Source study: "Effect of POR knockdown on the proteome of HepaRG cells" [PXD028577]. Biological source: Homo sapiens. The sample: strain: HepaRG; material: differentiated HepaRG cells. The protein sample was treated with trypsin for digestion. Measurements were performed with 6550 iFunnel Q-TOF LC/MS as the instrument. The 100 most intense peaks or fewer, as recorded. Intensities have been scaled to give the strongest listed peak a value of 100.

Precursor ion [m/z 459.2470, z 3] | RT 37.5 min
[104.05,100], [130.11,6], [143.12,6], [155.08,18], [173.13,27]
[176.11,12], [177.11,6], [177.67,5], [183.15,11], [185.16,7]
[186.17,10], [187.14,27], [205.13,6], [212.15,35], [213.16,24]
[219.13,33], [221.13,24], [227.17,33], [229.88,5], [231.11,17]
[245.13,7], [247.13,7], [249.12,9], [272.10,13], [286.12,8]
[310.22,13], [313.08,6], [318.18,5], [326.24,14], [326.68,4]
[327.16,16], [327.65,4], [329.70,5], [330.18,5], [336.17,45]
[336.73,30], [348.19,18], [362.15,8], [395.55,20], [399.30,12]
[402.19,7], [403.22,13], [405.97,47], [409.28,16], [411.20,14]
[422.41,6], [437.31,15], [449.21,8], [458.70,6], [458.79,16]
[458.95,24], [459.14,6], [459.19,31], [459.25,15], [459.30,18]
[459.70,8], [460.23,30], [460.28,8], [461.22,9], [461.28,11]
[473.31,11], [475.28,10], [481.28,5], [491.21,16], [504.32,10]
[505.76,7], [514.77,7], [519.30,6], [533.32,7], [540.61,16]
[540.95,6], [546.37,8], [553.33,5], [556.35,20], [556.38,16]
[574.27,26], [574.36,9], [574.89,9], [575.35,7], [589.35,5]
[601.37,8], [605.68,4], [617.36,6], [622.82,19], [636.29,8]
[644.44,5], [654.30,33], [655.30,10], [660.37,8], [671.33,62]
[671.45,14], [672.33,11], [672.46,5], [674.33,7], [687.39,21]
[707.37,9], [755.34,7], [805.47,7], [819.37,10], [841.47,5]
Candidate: FTVLLMPNGPMR (confidence 99%)
PTMs: none; Molecular formula: C62H102N16O15S2; Calculated mass: 1374.7152 Da; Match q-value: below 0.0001; Source protein: Proliferation-associated protein 2G4 (PA2G4, Q9UQ80); Protein positions: 321-332; Organism: Homo sapiens; Observed mass: 1374.719 Da; Order not shown by the fragments: F1-T2, N8-G9, P10-R12
Fragment assignments: 104.05 imm(M), 221.13 a2, 231.11 b2-H2O, 249.12 b2, 326.24 VLL internal, 330.18 b3-H2O, 336.17 y6^2, 348.19 b3, 403.22 y3, 461.28 b4, 514.77 y9^2, 546.37 a5, 556.35 b5-H2O, 574.27 y5, 574.36 b5, 654.30 y6-NH3, 655.30 y6-NH3 13C, 671.33 y6, 672.33 y6 13C, 687.39 b6-H2O